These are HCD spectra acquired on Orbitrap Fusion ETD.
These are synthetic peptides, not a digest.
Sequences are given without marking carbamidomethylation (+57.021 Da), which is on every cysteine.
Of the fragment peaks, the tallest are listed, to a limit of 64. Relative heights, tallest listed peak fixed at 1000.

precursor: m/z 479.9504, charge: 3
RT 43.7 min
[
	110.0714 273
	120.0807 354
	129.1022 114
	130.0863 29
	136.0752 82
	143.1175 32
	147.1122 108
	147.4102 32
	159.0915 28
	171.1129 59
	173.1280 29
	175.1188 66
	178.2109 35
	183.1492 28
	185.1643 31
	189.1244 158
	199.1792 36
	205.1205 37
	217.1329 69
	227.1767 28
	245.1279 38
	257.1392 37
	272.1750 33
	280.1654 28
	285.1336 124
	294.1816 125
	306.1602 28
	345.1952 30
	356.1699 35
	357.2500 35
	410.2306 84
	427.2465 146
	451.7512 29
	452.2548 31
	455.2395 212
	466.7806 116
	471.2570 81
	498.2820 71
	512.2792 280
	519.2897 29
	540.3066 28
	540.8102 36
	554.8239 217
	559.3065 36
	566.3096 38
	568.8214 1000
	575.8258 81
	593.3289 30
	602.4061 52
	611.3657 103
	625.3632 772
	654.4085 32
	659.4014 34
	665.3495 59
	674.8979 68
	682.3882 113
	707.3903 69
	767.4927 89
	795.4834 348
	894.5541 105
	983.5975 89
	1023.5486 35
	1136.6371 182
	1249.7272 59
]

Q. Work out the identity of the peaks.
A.
- 189.1244: y2 +VA
- 983.5975: y9
- 171.1129: b2 +VA
- 455.2395: b4 +FH
- 1023.5486: b9
- 512.2792: b9²⁺
- 1136.6371: b10 +L
- 568.8214: b10²⁺
- 1249.7272: b11 +L
- 625.3632: b11²⁺
- 674.8979: b12²⁺ +V
- 143.1175: a2
- 427.2465: a4
- 199.1792: internal-LL-CO
- 217.1329: internal-PF-CO
- 227.1767: internal-LL
- 245.1279: internal-PF
- 257.1392: internal-FH-CO
- 285.1336: internal-FH
- 306.1602: internal-HPA
- 356.1699: internal-AFH
- 110.0714: H immonium
- 120.0807: F immonium

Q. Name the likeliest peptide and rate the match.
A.
1) VAFHPARPFLLVA - 99%